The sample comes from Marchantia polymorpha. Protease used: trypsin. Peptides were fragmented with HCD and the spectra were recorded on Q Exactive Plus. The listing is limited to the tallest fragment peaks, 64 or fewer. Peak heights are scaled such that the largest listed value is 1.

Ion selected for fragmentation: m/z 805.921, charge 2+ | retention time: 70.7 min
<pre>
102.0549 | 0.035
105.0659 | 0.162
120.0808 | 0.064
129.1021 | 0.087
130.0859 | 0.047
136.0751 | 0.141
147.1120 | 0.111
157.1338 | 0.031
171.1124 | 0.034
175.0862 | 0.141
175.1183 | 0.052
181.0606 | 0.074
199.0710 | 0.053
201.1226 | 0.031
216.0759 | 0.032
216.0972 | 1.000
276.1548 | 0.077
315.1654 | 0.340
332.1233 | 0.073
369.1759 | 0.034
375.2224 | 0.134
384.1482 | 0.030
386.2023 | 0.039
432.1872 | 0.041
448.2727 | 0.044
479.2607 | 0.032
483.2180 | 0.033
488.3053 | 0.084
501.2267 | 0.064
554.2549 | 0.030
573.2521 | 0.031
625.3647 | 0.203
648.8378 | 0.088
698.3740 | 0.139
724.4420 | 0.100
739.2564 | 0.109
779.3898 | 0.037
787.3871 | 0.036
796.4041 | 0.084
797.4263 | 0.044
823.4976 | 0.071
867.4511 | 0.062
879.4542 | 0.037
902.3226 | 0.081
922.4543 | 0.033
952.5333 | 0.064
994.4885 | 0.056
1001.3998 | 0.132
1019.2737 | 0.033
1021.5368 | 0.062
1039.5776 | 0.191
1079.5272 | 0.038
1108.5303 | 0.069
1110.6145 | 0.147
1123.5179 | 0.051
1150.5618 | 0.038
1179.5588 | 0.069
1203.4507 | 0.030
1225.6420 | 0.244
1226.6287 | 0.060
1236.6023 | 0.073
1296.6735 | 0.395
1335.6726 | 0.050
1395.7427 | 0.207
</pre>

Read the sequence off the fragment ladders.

The precursor has m/z 805.921 and charge 2+, which gives a neutral mass of 1609.827 Da.

y ladder, read from the C-terminal end, beginning with water plus a proton (19.018):
y1 147.1120: +128.0942 = K
y2 276.1548: +129.0428 = E
y3 375.2224: +99.0676 = V
y4 488.3053: +113.0829 = L/I
y5 625.3647: +137.0594 = H
y6 724.4420: +99.0773 = V
y7 823.4976: +99.0556 = V
y8 952.5333: +129.0357 = E
y9 1039.5776: +87.0443 = S
y10 1110.6145: +71.0369 = A
y11 1225.6420: +115.0275 = D
y12 1296.6735: +71.0315 = A
y13 1395.7427: +99.0692 = V
From: last y ion; to: whole peptide (MH+); difference: 215.09 = perhaps N + T, or Q + S (order unknown)

The b series goes from the N-terminus, and its starting value is a proton (1.007):
b2 216.0972: +215.0899 = perhaps N + T, or Q + S (order unknown)
b3 315.1654: +99.0682 = V
b4 386.2023: +71.0369 = A
b5 501.2267: +115.0244 = D
b 1123.5179: +622.2912 = a stretch that the mass alone does not identify
b 1236.6023: +113.0844 = L/I
b 1335.6726: +99.0703 = V
The gap from the last b ion to the whole peptide (MH+, less water) is 257.15, which corresponds to perhaps E + K, or R + T (order unknown)

So far the sequence reads {215.0899}VADASEVVHLVEK, with masses in place of the unread parts. L stands for leucine or isoleucine, which have the same mass.

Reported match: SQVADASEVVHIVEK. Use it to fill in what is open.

215.0899: SQ, 215.091 by calculation
Whole peptide: calculated 1609.831 Da, measured 1609.827.

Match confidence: 99%
Peak identities:
216.0972 b_2+
1296.6735 y_12+
315.1654 b_3+
1225.6420 y_11+
1395.7427 y_13+
625.3647 y_5+
1039.5776 y_9+
1110.6145 y_10+
698.3740 y_13++
375.2224 y_3+
147.1120 y_1+
724.4420 y_6+
648.8378 y_12++
129.1021 y_1-H2O+
488.3053 y_4+
276.1548 y_2+
1236.6023 b_12+
823.4976 y_7+
952.5333 y_8+
501.2267 b_5+
199.0710 b_2-NH3+
1123.5179 b_11+
1335.6726 b_13+
130.0859 y_1-NH3+
386.2023 b_4+
102.0549 immonium E
171.1124 internal VA
369.1759 b_4-NH3+
483.2180 b_5-H2O+
479.2607 internal HIVE
554.2549 b_6-H2O+